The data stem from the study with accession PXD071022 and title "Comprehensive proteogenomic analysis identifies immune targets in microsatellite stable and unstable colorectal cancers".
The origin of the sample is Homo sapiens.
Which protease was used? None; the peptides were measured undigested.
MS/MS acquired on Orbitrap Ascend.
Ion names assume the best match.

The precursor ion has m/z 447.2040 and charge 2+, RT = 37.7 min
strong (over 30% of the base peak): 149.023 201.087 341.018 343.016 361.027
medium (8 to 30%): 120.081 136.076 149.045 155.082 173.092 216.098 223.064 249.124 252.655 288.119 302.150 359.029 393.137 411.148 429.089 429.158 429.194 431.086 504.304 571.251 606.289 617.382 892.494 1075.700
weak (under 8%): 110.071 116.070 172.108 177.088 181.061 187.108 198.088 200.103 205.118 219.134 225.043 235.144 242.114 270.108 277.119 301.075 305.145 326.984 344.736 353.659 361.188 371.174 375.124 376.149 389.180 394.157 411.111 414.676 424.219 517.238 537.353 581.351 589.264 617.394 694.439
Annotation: 305.145 -> y3; 606.289 -> y6; 201.087 -> b2; 288.119 -> b3; 589.264 -> b6; 200.103 -> y2-H2O; 270.108 -> b3-H2O; 571.251 -> b6-H2O; 173.092 -> a2; 120.081 -> immonium F
Putative peptide: AESPGFSQA
Estimated confidence: 90%
Modifications: none
Calculated monoisotopic mass: 892.3927 Da
Precursor mass error: +0.9 ppm
Source protein: F-BAR and double SH3 domains protein 2 (FCHSD2, O94868)